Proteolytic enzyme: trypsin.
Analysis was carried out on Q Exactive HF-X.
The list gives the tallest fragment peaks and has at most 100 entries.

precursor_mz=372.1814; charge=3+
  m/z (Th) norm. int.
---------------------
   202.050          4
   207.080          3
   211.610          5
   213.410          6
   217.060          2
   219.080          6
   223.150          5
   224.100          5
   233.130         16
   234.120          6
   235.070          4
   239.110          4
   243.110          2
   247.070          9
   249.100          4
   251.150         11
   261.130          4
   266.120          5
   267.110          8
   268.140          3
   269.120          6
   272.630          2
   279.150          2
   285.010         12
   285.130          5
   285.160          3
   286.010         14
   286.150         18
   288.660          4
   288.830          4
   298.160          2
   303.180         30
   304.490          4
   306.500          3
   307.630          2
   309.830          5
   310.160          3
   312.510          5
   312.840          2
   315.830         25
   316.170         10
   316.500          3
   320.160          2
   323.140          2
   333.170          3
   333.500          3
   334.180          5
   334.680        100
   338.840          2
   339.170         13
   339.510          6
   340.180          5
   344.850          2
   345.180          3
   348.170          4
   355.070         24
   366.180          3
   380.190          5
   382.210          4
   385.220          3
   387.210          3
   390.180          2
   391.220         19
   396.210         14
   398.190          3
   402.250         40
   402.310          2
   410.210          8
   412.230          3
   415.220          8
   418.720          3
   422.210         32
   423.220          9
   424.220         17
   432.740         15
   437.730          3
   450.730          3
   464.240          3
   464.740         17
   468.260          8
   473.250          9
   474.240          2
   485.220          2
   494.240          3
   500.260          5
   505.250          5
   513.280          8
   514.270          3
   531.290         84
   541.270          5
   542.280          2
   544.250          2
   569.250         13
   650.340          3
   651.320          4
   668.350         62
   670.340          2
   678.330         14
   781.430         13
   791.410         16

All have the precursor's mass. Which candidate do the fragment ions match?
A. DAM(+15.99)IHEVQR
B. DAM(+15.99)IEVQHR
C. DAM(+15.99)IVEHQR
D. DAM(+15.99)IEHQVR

The answer is A, DAM(+15.99)IHEVQR. Matched b and y ions: 9 for A, 6 for B, 7 for C and 7 for D.

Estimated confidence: 0.99
Assigned peaks:
m/z 219.080: int. AM(+15.99)
m/z 249.100: int. HE-H2O
m/z 251.150: int. IH
m/z 261.130: int. M(+15.99)I
m/z 267.110: int. HE
m/z 286.150: y2-NH3
m/z 303.180: y2
m/z 310.160: y7(3+)
m/z 334.680: y5(2+)
m/z 366.180: p-H2O(3+)
m/z 382.210: y6-H2O(2+)
m/z 385.220: y3-NH3
m/z 391.220: y6(2+)
m/z 398.190: int. M(+15.99)IH
m/z 402.250: y3
m/z 432.740: y7-CH4SO(2+)
m/z 464.740: y7(2+)
m/z 468.260: y8-CH4SO(2+)
m/z 494.240: int. HEVQ
m/z 500.260: y8(2+)
m/z 513.280: y4-H2O
m/z 514.270: y4-NH3
m/z 531.290: y4
m/z 650.340: y5-H2O
m/z 651.320: y5-NH3
m/z 668.350: y5
m/z 781.430: y6